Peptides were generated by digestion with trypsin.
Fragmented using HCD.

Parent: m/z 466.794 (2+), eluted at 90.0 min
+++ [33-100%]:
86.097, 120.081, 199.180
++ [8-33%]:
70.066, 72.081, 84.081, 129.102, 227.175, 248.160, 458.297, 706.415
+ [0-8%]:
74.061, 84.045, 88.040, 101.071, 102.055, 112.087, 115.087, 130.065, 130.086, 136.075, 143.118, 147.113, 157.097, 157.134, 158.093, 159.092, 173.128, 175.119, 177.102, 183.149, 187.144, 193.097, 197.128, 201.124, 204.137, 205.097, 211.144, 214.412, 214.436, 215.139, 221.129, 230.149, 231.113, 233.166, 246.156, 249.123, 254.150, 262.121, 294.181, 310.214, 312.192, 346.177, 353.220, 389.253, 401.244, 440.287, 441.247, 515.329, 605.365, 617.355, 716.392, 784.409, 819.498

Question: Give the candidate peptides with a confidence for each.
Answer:
- LLTFPLTK - 0.99

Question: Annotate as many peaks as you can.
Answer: 147.113 y1 | 248.160 y2 | 458.297 y4 | 605.365 y5 | 706.415 y6 | 819.498 y7 | 227.175 b2 | 129.102 y1-H2O | 130.086 y1-NH3 | 230.149 y2-H2O | 440.287 y4-H2O | 294.181 y5-H2O^2 | 401.244 y7-H2O^2 | 310.214 b3-H2O | 199.180 a2 | 183.149 internal PL-CO | 187.144 internal LT-CO | 197.128 internal LT-H2O | 211.144 internal PL | 215.139 internal LT | 221.129 internal TF-CO | 231.113 internal TF-H2O | 249.123 internal TF | 312.192 internal PLT | 346.177 internal TFP | 70.066 immonium P | 74.061 immonium T | 84.081 immonium K-NH3 | 86.097 immonium L/I | 120.081 immonium F